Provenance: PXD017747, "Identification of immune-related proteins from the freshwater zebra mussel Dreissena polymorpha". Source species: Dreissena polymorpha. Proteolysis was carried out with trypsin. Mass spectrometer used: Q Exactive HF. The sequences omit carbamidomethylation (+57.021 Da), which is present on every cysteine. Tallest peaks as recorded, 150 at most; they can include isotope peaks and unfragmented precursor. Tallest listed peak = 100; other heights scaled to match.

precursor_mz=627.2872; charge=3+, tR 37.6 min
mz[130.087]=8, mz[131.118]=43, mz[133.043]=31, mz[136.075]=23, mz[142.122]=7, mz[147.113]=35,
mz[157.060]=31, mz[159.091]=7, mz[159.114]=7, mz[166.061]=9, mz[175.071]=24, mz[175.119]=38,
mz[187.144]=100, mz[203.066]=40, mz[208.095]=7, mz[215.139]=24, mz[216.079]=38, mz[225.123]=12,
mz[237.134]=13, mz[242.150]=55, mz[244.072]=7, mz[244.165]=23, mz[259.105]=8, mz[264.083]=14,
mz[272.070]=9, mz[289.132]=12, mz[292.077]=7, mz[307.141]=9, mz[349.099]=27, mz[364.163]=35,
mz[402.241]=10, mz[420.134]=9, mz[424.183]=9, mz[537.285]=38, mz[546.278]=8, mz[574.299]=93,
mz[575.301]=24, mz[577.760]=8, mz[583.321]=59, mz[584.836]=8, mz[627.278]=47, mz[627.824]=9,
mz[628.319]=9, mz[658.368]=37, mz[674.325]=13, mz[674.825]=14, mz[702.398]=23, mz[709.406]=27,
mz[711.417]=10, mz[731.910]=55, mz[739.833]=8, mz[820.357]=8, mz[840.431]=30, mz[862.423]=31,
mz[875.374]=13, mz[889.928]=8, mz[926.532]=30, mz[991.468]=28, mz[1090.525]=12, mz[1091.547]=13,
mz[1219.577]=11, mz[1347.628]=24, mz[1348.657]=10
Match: LQCMGAEVECKPIGCK
ID confidence: confident
Modifications: only the fixed ones | Chemical formula: C76H130N22O25S4 | Theoretical neutral mass: 1878.8460 Da | Error: -3.3 ppm | Backbone bonds with an ion: 12 of 15 | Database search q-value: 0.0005 | From protein: EGF-like domain-containing protein (DPMN_153807, A0A9D4J994) | Order not fixed by the main ion series: L1-Q2, G5-A6, P12-I13
Interpreted peaks: 130.087 = y1-NH3 | 133.043 = Imm-C(cam) | 147.113 = y1 | 225.123 = b2-NH3 | 242.150 = b2 | 289.132 = y2-H2O | 307.141 = y2 | 349.099 = int(CMG) | 364.163 = y3 | 420.134 = int(QCM) | 574.299 = y5 | 575.301 = y5 isotope | 674.325 = y12^2 | 674.825 = y12^2 isotope | 702.398 = y6 | 739.833 = y13^2 | 862.423 = y7 | 875.374 = y15-NH3^2 | 991.468 = y8 | 1090.525 = y9 | 1219.577 = y10 | 1347.628 = y12